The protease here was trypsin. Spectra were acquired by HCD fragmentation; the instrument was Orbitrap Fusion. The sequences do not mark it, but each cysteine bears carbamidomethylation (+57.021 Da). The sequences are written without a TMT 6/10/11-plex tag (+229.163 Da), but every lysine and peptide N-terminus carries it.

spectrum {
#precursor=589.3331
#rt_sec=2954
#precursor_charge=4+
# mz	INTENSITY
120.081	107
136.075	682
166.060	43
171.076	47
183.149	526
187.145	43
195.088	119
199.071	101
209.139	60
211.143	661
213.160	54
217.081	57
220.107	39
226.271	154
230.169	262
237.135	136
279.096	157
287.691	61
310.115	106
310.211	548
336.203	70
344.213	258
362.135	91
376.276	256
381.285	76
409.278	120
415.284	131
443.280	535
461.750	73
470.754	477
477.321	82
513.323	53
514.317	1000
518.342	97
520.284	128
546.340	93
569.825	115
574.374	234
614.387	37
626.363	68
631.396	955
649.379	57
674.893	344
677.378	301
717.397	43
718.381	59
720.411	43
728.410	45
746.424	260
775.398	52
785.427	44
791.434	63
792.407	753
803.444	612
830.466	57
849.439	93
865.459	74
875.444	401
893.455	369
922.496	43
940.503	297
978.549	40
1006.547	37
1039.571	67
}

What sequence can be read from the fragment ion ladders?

The 4+ precursor ion, m/z 589.3331, has neutral mass 2353.303 Da.

y series, reading in from the C-terminus, initial value water plus a proton (19.018):
y1 376.276: +357.258 = K(+229.16)
y2 477.321: +101.045 = T
y3 574.374: +97.053 = P
y4 631.396: +57.022 = G
y5 746.424: +115.028 = a gap consistent with D
y6 803.444: +57.020 = G
y7 940.503: +137.059 = H
y8 1039.571: +99.068 = V
Step from the final y ion to the whole peptide (MH+): 1314.74 = unidentified residues

For the b series, read from the N-terminus and start from a proton (1.007):
b1 344.213: +343.206 = N with the terminal +229.16
b2 443.280: +99.067 = V
b3 514.317: +71.037 = A
b4 677.378: +163.061 = Y
b5 792.407: +115.029 = D
b6 893.455: +101.048 = T
b7 1006.547: +113.092 = L/I

The complement of y 1039.571 lies 309.20 from b 1006.547: unidentified residues

Combined: NVAYDTL[309.20]VHG[115.028]GPTK. These steps give only the mass of each gap. Each L may be isoleucine.

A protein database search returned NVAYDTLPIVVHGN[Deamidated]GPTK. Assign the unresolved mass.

309.20: PIV, 309.205 by calculation
115.028: N[Deamidated], 115.027 by calculation
Calculated mass 2353.305 Da; observed 2353.303 Da.

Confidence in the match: 99%
Marked peaks:
- y1, 376.276
- y2, 477.321
- y3, 574.374
- y3(2+), 287.691
- y4, 631.396
- y5, 746.424
- y6, 803.444
- y7, 940.503
- y7(2+), 470.754
- y8, 1039.571
- y8(2+), 520.284
- y9(2+), 569.825
- y10(2+), 626.363
- y11(2+), 674.893
- b1, 344.213
- b2, 443.280
- b3, 514.317
- b4, 677.378
- b5, 792.407
- b6, 893.455
- b7, 1006.547
- y5-H2O, 728.410
- y6-H2O, 785.427
- y7-H2O, 922.496
- y7-H2O(2+), 461.750
- y14-H2O(2+), 830.466
- b6-H2O, 875.444
- a2, 415.284
- a6, 865.459
- a7, 978.549
- internal-LP-CO, 183.149
- internal-HG, 195.088
- internal-DT-H2O, 199.071
- internal-VH-CO, 209.139
- internal-LP, 211.143
- internal-IV, 213.160
- internal-DT, 217.081
- internal-VH, 237.135
- internal-YD, 279.096
- internal-HGN[Deamidated], 310.115
- internal-PIV, 310.211
- internal-VVH, 336.203
- internal-PIVV, 409.278
- internal-PIVVH, 546.340
- imm. Y, 136.075
- cleaved tag, 230.169